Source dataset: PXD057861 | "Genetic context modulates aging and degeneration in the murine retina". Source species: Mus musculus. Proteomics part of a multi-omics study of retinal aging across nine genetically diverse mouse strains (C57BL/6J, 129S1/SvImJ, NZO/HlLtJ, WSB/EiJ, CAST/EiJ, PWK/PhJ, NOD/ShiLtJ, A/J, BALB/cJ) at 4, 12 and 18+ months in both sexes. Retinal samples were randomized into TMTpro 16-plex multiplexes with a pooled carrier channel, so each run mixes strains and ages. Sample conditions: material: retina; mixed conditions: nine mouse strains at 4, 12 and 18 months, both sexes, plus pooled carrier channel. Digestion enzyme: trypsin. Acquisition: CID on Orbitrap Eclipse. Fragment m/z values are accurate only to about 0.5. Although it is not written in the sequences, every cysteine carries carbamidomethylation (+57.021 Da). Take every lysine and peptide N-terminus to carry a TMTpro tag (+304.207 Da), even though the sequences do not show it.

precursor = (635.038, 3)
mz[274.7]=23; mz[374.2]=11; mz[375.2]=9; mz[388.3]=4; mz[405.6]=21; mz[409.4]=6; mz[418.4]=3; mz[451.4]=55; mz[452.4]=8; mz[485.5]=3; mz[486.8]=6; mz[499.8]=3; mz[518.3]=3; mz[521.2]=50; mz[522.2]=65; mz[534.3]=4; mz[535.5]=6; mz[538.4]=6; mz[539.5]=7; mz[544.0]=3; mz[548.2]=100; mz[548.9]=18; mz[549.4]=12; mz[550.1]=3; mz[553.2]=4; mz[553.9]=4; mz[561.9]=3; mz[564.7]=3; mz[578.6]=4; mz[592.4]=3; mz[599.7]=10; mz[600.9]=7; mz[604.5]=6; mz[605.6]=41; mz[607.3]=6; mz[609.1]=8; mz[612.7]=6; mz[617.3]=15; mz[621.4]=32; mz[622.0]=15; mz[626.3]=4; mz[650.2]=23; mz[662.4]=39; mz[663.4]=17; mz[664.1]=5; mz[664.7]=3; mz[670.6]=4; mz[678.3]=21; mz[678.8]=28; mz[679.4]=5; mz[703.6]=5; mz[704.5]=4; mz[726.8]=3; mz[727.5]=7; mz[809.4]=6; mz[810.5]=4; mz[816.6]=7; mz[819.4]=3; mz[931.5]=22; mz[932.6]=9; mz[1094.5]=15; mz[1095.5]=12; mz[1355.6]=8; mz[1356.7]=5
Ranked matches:
1. IWVLDYFGGPK [99%]
Modified residues: only the fixed ones | Chemical formula: C81[13C]14H141N15[15N]4O21 | Explained intensity: 58% | Bond coverage: 10 of 10 | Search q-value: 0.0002 | Taxon: Mus musculus | Measured neutral mass: 1902.092 Da | Order not fixed by the main ion series: none
Annotation: 451.4 = y1, 274.7 = y2++, 605.6 = y3, 662.4 = y4, 809.4 = y5, 405.6 = y5++, 486.8 = y6++, 600.9 = y8++, 418.4 = b1, 604.5 = b2, 703.6 = b3, 816.6 = b4, 931.5 = b5, 1094.5 = b6, 621.4 = b7++, 1355.6 = b9, 678.8 = b9++, 726.8 = b10++, 548.2 = y2 or b6++, 650.2 = b8++ or y9++, 452.4 = y1 M+1, 663.4 = y4 M+1, 932.6 = b5 M+1, 1095.5 = b6 M+1, 1356.7 = b9 M+1